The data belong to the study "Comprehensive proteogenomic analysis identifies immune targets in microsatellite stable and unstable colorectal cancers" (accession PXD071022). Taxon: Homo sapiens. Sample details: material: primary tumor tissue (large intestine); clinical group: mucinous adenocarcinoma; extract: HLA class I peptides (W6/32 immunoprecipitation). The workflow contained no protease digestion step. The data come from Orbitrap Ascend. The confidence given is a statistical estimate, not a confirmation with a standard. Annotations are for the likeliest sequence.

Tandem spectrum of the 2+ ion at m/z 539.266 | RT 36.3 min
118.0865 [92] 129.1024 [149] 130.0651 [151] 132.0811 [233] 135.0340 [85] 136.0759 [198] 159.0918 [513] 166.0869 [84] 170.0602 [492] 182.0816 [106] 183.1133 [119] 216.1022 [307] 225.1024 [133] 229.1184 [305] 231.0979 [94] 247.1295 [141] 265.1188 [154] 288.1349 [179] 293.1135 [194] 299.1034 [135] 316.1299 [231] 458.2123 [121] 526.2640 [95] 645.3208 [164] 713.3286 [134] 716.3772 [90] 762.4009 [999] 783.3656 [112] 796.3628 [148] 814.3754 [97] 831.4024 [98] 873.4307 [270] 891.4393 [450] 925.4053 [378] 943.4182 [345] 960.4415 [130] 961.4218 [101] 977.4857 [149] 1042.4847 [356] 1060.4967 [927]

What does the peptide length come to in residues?
The peptide is 9 residues long.

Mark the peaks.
{"y1": 118.0865, "y2": 247.1295, "y7": 762.4009, "y8": 891.4393, "b2": 316.1299, "b7": 831.4024, "b8": 960.4415, "y2-H2O": 229.1184, "y8-H2O": 873.4307, "b6-NH3": 713.3286, "b7-NH3": 814.3754, "b8-NH3": 943.4182, "a2": 288.1349, "internal TE": 231.0979, "W immonium": 159.0918}

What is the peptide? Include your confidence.
WESKAQTEV
Confidence in the match: 0.99

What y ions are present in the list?
y1, y2, y7 and y8.

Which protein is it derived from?
Golgin subfamily B member 1 (GOLGB1, Q14789), residues 2264 to 2272.

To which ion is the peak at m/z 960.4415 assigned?
The m/z 960.4415 peak is b8, meaning the first 8 residues (WESKAQTE), charge 1+.